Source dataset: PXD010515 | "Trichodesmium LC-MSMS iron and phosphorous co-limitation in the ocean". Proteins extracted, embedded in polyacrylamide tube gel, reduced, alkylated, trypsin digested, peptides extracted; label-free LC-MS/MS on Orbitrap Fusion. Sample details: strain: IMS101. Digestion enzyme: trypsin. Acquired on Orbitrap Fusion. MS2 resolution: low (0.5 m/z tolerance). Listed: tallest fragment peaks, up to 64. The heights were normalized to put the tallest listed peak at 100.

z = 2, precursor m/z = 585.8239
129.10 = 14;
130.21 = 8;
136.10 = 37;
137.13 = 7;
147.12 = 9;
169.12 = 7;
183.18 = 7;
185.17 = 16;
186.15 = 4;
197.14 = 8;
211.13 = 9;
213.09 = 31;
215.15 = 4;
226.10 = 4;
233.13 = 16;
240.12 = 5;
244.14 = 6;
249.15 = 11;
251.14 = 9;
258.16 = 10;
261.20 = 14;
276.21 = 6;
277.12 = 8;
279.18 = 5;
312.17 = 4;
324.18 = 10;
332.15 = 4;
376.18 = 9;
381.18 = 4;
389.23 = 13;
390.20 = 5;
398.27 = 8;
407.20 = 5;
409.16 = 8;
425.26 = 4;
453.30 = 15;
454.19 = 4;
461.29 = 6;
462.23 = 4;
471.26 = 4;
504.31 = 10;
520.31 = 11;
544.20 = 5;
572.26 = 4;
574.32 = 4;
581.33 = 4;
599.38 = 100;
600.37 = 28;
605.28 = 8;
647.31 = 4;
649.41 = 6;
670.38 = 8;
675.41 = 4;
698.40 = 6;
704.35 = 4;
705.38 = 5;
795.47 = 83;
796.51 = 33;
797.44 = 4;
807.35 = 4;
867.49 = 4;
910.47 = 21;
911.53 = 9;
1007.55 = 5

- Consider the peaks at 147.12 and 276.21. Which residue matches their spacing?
  gap=129.09; residue=glutamate (E); residue mass=129.04

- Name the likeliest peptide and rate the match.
  YPDPVPILEK
Confidence in the match: confident, 99%
Runners-up: n/a

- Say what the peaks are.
  129.10: y1-18 | 147.12: y1 | 233.13: a2 | 258.16: y2-18 | 261.20: b2 | 276.21: y2 | 376.18: b3 | 389.23: y3 | 390.20: y3 13C | 398.27: y7^2 | 504.31: y9^2 | 572.26: b5 | 581.33: y5-18 | 599.38: y5 | 600.37: y5 13C | 698.40: y6 | 795.47: y7 | 796.51: y7 13C | 867.49: a8 | 910.47: y8 | 911.53: y8 13C | 1007.55: y9

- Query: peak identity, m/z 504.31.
  For m/z 504.31, the assignment is y9^2: the last 9 residues (PDPVPILEK), charge 2+.

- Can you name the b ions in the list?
  b2, b3 and b5.

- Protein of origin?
  IMP dehydrogenase (Tery_3304, Q10ZB4), residues 84 to 93.